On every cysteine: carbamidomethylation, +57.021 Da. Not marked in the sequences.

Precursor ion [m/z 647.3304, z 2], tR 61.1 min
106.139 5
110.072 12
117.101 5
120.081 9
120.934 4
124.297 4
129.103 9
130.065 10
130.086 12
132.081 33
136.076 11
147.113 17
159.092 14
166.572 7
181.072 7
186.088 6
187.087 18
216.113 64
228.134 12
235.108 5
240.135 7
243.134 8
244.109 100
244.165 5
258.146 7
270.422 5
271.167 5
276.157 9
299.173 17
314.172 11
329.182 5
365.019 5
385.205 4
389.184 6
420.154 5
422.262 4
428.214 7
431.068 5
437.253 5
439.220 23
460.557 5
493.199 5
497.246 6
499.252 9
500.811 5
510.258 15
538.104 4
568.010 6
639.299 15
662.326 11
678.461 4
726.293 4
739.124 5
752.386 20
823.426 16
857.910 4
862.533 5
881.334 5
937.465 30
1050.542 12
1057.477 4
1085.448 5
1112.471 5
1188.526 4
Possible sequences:
  GWINALEAYQ(deam)K (prob. 99%)
Modified residues: deamidation on Q10
Formula: C60H88N14O18
Calculated mass: 1292.6401 Da
Precursor error: +4.7 ppm
Backbone bonds with an ion: 9 of 10
Species: Homo sapiens
Peak annotations:
m/z 129.103: y1-H2O
m/z 130.086: y1-NH3
m/z 136.076: imm Y
m/z 147.113: y1
m/z 159.092: imm W
m/z 186.088: internal-NA
m/z 216.113: a2
m/z 228.134: internal-IN
m/z 235.108: internal-AY
m/z 243.134: internal-LE
m/z 244.109: b2
m/z 258.146: y2-H2O
m/z 276.157: y2
m/z 299.173: internal-INA
m/z 314.172: internal-ALE
m/z 428.214: internal-NALE
m/z 439.220: y3
m/z 510.258: y4
m/z 639.299: y5
m/z 752.386: y6
m/z 823.426: y7
m/z 937.465: y8
m/z 1050.542: y9

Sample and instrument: Species: Homo sapiens. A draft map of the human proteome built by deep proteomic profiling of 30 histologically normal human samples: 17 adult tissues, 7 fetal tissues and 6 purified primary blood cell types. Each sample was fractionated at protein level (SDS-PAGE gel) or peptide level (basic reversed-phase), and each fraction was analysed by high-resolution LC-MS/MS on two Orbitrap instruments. Sample details: clinical group: histologically normal; time: adult; material: kidney; extract: basic reversed-phase peptide fractionation; method: basic reversed-phase fractionation, LTQ Orbitrap Velos; fraction: 22. The fragmentation method was HCD.